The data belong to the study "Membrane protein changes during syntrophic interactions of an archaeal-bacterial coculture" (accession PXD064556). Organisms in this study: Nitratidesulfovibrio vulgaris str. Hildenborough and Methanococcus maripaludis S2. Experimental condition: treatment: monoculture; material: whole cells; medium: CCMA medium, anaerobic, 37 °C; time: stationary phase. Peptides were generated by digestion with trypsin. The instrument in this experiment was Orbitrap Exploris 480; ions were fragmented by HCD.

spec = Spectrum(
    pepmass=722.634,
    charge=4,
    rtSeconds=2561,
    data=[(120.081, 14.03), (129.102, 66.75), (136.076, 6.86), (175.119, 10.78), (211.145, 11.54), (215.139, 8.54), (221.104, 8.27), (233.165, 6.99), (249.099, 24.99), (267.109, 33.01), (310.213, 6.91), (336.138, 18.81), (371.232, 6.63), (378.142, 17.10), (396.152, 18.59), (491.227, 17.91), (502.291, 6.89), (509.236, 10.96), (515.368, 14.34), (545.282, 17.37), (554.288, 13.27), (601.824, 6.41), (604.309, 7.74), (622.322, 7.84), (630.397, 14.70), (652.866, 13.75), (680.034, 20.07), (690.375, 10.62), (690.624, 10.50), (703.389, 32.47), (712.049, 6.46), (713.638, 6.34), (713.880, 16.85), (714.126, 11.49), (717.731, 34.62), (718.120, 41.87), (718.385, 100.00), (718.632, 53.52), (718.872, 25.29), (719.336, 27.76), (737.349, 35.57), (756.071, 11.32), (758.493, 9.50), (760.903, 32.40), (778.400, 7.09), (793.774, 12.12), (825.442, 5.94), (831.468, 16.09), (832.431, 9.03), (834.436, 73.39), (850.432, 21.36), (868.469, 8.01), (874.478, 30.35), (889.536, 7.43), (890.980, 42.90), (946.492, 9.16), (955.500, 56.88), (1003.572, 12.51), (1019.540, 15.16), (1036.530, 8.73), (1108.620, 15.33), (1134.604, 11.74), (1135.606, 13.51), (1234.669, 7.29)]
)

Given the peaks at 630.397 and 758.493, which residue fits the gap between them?
Delta = 128.096; match: lysine (K) (residue mass 128.095).

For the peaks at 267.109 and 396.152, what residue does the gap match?
It works out to 129.043, which fits glutamate (E) (residue mass 129.043).

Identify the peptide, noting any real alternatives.
- EHELIDIKEIFDTGLMNMKDKVIR: 99%

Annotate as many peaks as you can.
immonium F: 120.081
y1: 175.119
b2-H2O: 249.099
b2: 267.109
y6-NH3(2+): 371.232
b3-H2O: 378.142
b3: 396.152
b4-H2O: 491.227
y8(2+): 502.291
b4: 509.236
y4: 515.368
b9-H2O(2+): 545.282
b9(2+): 554.288
b10-H2O(2+): 601.824
b5-H2O: 604.309
b5: 622.322
y5: 630.397
y11(2+): 652.866
y17(3+): 680.034
y23(4+): 690.375
y23(4+) 13C: 690.624
y12(2+): 703.389
y18(3+): 717.731
b6-H2O: 719.336
b6: 737.349
y19(3+): 756.071
y6: 758.493
y13(2+): 760.903
y20(3+): 793.774
y21(3+): 831.468
y14(2+): 834.436
b7: 850.432
y22(3+): 874.478
y7: 889.536
y15(2+): 890.980
y16-H2O(2+): 946.492
y16(2+): 955.500
y8: 1003.572
y17(2+): 1019.540